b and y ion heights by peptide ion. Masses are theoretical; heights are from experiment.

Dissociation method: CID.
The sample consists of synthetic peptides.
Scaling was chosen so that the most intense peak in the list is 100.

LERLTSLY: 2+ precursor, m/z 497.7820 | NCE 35
182.081 42 y(1)
243.134 3 b(2)
295.165 10 y(2)
350.703 3 b(6) 2+
382.197 7 y(3)
399.235 6 b(3)
407.245 25 b(7) 2+
483.245 4 y(4)
512.319 5 b(4)
596.329 3 y(5)
613.367 22 b(5)
700.399 20 b(6)
752.430 9 y(6)
813.483 100 b(7)

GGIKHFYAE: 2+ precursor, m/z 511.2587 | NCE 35
148.060 3 y(1)
219.098 18 y(2)
228.134 3 b(3)
247.148 1 b(5) 2+
320.682 2 b(6) 2+
333.648 1 y(5) 2+
356.229 1 b(4)
382.161 8 y(3)
397.695 24 y(6) 2+
402.214 25 b(7) 2+
437.732 100 b(8) 2+
454.237 13 y(7) 2+
482.748 2 y(8) 2+
493.288 31 b(5)
529.229 12 y(4)
640.357 24 b(6)
666.288 18 y(5)
794.383 13 y(6)
803.420 43 b(7)
874.457 15 b(8)

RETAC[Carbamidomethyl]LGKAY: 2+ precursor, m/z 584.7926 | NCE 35
182.081 3 y(1)
253.118 5 y(2)
286.151 1 b(2)
381.213 4 y(3)
387.199 1 b(3)
394.690 1 b(7) 2+
438.235 5 y(4)
458.236 8 b(4)
494.256 100 b(9) 2+
551.319 2 y(5)
618.266 11 b(5)
731.350 33 b(6)
788.372 45 b(7)
883.434 1 y(8)
916.467 20 b(8)

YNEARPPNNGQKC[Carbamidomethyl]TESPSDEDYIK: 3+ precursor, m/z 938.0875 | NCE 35
278.114 5 b(2)
391.682 3 y(6) 2+
407.156 6 b(3)
414.704 3 b(7) 2+
423.260 24 y(3)
435.198 2 y(7) 2+
471.725 3 b(8) 2+
478.193 3 b(4)
483.724 3 y(8) 2+
528.747 5 b(9) 2+
538.287 14 y(4)
591.762 5 y(10) 2+
621.286 5 b(11) 2+
634.294 100 b(5)
642.286 3 y(11) 2+
667.330 46 y(5)
685.334 11 b(12) 2+
731.347 5 b(6)
765.349 32 b(13) 2+
782.357 8 y(6)
786.348 19 y(13) 2+
815.873 6 b(14) 2+
828.400 10 b(7)
850.378 11 y(14) 2+
869.389 6 y(7)
878.888 11 y(15) 2+
880.394 57 b(15) 2+
923.910 27 b(16) 2+
942.443 3 b(8)
966.441 60 y(8)
972.437 3 b(17) 2+
992.931 2 y(17) 2+
1015.953 5 b(18) 2+
1041.458 11 y(18) 2+
1053.474 44 y(9)
1056.486 14 b(9)
1073.466 51 b(19) 2+
1089.984 60 y(19) 2+
1113.507 6 b(10)
1137.988 13 b(20) 2+
1168.035 6 y(20) 2+
1182.516 21 y(10)
1195.501 76 b(21) 2+
1203.553 13 y(21) 2+
1241.566 35 b(11)
1268.074 10 y(22) 2+
1277.033 25 b(22) 2+
1283.564 41 y(11)
1325.096 22 y(23) 2+
1333.575 30 b(23) 2+
1369.661 8 b(12)
1443.594 33 y(12)
1571.689 10 y(13)

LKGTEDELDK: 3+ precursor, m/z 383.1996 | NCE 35
147.113 14 y(1)
188.116 3 y(3) 2+
200.631 3 b(4) 2+
242.186 33 b(2)
252.637 3 y(4) 2+
262.140 33 y(2)
265.153 46 b(5) 2+
310.150 37 y(5) 2+
322.666 78 b(6) 2+
374.672 13 y(6) 2+
375.224 100 y(3)
400.255 4 b(4)
425.195 6 y(7) 2+
443.729 6 b(8) 2+
453.706 27 y(8) 2+
501.243 19 b(9) 2+
504.266 52 y(4)
517.754 71 y(9) 2+
529.298 26 b(5)
619.293 55 y(5)
644.325 15 b(6)
748.336 4 y(6)
773.368 7 b(7)

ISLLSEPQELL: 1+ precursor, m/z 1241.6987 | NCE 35
599.340 100 y(5)
643.366 3 b(6)
728.383 5 y(6)
815.415 5 y(7)
868.477 3 b(8)
928.499 4 y(8)
997.520 21 b(9)
1041.583 6 y(9)
1110.604 37 b(10)